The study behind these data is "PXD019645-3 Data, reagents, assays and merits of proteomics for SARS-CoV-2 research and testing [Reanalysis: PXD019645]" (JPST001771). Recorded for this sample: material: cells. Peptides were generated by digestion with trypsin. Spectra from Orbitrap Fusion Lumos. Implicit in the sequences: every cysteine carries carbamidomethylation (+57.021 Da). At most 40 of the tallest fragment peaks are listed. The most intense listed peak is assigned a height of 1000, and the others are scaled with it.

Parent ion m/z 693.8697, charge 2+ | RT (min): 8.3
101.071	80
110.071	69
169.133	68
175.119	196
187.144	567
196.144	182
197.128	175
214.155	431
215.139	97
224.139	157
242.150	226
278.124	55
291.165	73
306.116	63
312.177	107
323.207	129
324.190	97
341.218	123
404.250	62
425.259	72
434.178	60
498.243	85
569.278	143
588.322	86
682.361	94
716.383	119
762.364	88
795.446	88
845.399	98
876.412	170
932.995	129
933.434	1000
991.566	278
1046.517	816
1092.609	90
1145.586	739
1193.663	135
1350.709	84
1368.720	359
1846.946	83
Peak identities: 175.119 y1; 312.177 y2; 425.259 y3; 588.322 y4; 716.383 y5; 876.412 y6; 933.434 y7; 1046.517 y8; 1145.586 y9; 242.150 b2; 341.218 b3; 224.139 b2-H2O; 323.207 b3-H2O; 324.190 b3-NH3; 101.071 a1; 214.155 a2; 110.071 H immonium
Putative peptide: QIVLGCQYLHR
Posterior probability: 0.99
Mods: only the fixed ones | Precursor mass error: +0.8 ppm | Intensity explained: 59% | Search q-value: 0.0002